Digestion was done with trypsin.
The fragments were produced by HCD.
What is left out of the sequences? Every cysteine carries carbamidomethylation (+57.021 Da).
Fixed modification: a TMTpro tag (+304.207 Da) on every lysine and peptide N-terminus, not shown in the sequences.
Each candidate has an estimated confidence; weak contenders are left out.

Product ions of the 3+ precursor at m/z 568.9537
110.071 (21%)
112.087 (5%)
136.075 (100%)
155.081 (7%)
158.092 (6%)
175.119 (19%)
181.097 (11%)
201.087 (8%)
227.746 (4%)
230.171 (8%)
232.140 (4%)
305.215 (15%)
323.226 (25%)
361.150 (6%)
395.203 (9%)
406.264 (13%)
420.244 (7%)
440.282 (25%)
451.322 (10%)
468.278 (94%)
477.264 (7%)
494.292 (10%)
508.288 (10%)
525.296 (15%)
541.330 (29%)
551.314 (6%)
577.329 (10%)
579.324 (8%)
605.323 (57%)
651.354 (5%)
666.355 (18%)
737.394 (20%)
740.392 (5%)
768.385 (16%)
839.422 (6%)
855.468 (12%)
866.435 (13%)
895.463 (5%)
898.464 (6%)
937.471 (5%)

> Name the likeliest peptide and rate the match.
N[Deamidated]GQYAEASALYGR
How sure: 99%
Alternative assignments: nothing close

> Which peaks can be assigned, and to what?
y1 = 175.119; y2 = 232.140; y3 = 395.203; y4 = 508.288; y5 = 579.324; y6 = 666.355; y7 = 737.394; y8 = 866.435; y9 = 937.471; b1 = 420.244; b2 = 477.264; b3 = 605.323; b4 = 768.385; b5 = 839.422; y1-NH3 = 158.092; a3 = 577.329; a4 = 740.392; internal-AE = 201.087; imm R-NH3 = 112.087; imm Y = 136.075; intact tag = 305.215